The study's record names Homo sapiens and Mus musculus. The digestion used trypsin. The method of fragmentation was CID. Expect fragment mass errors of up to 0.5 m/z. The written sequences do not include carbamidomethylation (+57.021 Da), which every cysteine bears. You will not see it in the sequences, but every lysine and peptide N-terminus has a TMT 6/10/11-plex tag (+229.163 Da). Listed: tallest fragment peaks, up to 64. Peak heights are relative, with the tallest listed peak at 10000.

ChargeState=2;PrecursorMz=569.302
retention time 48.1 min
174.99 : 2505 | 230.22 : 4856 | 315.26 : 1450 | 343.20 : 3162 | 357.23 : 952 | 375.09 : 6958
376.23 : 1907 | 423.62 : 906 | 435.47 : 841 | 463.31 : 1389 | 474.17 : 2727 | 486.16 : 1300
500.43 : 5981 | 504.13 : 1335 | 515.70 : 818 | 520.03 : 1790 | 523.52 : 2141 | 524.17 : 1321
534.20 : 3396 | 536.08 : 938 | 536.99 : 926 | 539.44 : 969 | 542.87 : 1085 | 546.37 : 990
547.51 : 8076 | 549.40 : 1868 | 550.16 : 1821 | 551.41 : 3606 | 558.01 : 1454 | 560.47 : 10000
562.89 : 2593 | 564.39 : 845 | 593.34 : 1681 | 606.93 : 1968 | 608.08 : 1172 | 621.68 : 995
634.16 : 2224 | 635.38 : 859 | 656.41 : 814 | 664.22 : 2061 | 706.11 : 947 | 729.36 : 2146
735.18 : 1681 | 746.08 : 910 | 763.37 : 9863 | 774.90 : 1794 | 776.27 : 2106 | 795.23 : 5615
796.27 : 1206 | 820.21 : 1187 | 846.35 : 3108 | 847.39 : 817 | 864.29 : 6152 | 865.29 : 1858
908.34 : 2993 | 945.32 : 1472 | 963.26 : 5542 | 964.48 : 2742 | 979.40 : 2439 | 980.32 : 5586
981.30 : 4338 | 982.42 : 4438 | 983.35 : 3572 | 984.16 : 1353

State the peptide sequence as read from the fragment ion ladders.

From precursor m/z 569.302 and charge 2+, the neutral mass comes to 1136.589 Da.

y ladder as read from the C-terminus, with water plus a proton (19.018) as the base:
y1 174.99: +155.97 = R
y3 375.09: +200.10 = perhaps A + E, or L/I + S, or T + V (order unknown)
y4 504.13: +129.04 = E
y5 664.22: +160.09 = C(+57.02)
y6 795.23: +131.01 = M
From the end of the y ladder to the whole peptide (MH+): 342.37 = L/I with the terminal +229.16

b series (read from the N-terminus; start 1.007, a proton):
b1 343.20: +342.19 = L/I with the terminal +229.16
b2 474.17: +130.97 = M
b3 634.16: +159.99 = C(+57.02)
b4 763.37: +129.21 = E
b5 864.29: +100.92 = T
b6 963.26: +98.97 = V
Last b -> MH+ - H2O (whole peptide): 156.33 = R

Assigned peptide LMCETVR, theoretical mass 1136.588 Da. The masses do not tell L from I, so that choice is not read from the ladders.

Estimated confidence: 99%
Fragment matches: y1 at 174.99 | y3 at 375.09 | y4 at 504.13 | y5 at 664.22 | y6 at 795.23 | b1 at 343.20 | b2 at 474.17 | b3 at 634.16 | b4 at 763.37 | b5 at 864.29 | b6 at 963.26 | y4-H2O at 486.16 | b6-H2O at 945.32 | parent-H2O^2+ at 560.47 | y3 iso1 at 376.23 | y6 iso1 at 796.27 | b5 iso1 at 865.29